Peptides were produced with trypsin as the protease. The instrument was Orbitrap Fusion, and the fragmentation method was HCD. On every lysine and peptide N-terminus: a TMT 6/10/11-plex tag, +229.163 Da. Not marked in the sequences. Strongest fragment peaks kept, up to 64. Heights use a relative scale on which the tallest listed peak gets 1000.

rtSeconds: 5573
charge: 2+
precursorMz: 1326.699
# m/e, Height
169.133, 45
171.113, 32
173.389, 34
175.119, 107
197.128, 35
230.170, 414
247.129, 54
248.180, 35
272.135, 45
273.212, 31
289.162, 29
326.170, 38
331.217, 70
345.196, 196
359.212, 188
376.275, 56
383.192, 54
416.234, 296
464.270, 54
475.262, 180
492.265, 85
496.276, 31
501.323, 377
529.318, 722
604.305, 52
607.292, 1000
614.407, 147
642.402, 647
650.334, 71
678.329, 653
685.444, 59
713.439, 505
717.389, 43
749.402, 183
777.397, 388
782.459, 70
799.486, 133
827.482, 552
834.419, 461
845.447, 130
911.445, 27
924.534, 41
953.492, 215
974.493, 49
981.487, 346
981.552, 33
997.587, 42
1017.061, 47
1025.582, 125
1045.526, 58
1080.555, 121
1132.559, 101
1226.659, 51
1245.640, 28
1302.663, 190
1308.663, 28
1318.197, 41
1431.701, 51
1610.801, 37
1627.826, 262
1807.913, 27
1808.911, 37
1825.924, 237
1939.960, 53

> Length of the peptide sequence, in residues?
23 amino acid residues.

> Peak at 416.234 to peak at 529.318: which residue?
The peaks are 113.084 apart, matching leucine or isoleucine (L/I) with residue mass 113.084.

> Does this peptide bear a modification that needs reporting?
No, there is none to report.

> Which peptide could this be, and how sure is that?
1. EGLLANPTPVEGLSAEQIESVNR - very strong, 99%

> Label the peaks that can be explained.
- b3, 529.32
- b4, 642.40
- b6, 827.48
- b5, 713.44
- tag ion, 230.17
- a3, 501.32
- b2, 416.23
- y15, 1627.83
- y17, 1825.92
- y12, 1302.66
- b1, 359.21
- y4, 475.26
- a4, 614.41
- a6, 799.49
- y7, 845.45
- b8, 1025.58
- y1, 175.12
- y10, 1132.56
- a1, 331.22
- a5, 685.44
- y9, 1045.53
- int(PVEG), 383.19
- y18, 1939.96
- y5, 604.31
- y13, 1431.70
- y8, 974.49
- y2-NH3, 272.14
- int(PV-CO), 169.13
- y6, 717.39
- a8, 997.59
- prec-NH3^2, 1318.20
- b7, 924.53
- int(PVE), 326.17
- y15-NH3, 1610.80
- y17-NH3, 1808.91
- int(PV), 197.13
- int(GL), 171.11
- int(PVEGL), 496.28
- y2, 289.16
- y11, 1245.64
- y17-H2O, 1807.91

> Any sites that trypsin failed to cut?
Zero missed sites.

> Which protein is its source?
Dynein heavy chain, cytoplasmic (Dhc64C, P37276), residues 3898 to 3920.

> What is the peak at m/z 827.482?
The ion at m/z 827.482 is b6, corresponding to the first 6 residues (EGLLAN), charge 1+.